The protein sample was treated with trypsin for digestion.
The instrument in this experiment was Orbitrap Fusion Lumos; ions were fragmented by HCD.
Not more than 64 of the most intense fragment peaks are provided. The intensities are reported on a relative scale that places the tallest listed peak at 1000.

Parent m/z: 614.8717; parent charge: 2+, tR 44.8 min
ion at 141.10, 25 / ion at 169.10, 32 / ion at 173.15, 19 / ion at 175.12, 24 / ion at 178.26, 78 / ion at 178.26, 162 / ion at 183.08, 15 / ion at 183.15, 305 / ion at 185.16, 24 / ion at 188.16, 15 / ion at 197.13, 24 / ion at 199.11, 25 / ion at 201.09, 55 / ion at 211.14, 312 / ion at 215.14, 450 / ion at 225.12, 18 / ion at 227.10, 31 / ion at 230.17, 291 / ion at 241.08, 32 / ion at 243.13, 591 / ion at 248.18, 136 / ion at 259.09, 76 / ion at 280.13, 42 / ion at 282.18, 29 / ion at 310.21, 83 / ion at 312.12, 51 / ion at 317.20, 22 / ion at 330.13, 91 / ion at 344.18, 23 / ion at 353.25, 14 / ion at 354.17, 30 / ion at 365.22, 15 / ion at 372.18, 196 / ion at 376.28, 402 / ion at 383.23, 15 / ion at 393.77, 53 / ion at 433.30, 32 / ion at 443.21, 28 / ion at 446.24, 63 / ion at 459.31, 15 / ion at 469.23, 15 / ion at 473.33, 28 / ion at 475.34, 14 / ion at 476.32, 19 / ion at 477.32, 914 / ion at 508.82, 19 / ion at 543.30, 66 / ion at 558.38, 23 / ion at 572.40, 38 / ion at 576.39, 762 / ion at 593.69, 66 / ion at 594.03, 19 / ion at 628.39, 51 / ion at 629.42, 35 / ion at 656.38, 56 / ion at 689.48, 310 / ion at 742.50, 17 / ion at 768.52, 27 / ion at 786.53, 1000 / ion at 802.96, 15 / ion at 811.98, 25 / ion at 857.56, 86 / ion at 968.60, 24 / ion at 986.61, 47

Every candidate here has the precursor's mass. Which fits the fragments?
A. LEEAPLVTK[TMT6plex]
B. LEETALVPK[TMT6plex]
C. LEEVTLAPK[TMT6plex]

(A)
Match counts for b and y ions: 11 for A, 7 for B and 6 for C.

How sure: 99%
Peak identities:
| m/z | ion |
|---|---|
| 376.28 | y1 |
| 477.32 | y2 |
| 576.39 | y3 |
| 689.48 | y4 |
| 786.53 | y5 |
| 393.77 | y5(2+) |
| 857.56 | y6 |
| 986.61 | y7 |
| 243.13 | b2 |
| 372.18 | b3 |
| 443.21 | b4 |
| 459.31 | y2-18 |
| 558.38 | y3-18 |
| 768.52 | y5-18 |
| 968.60 | y7-18 |
| 225.12 | b2-18 |
| 354.17 | b3-18 |
| 215.14 | a2 |
| 344.18 | a3 |
| 141.10 | int. AP-28 |
| 169.10 | int. AP |
| 183.08 | int. EA-18 |
| 183.15 | int. PL-28 |
| 201.09 | int. EA |
| 211.14 | int. PL |
| 241.08 | int. EE-18 |
| 259.09 | int. EE |
| 282.18 | int. APL |
| 310.21 | int. PLV |
| 312.12 | int. EEA-18 |
| 330.13 | int. EEA |
| 230.17 | cleaved tag |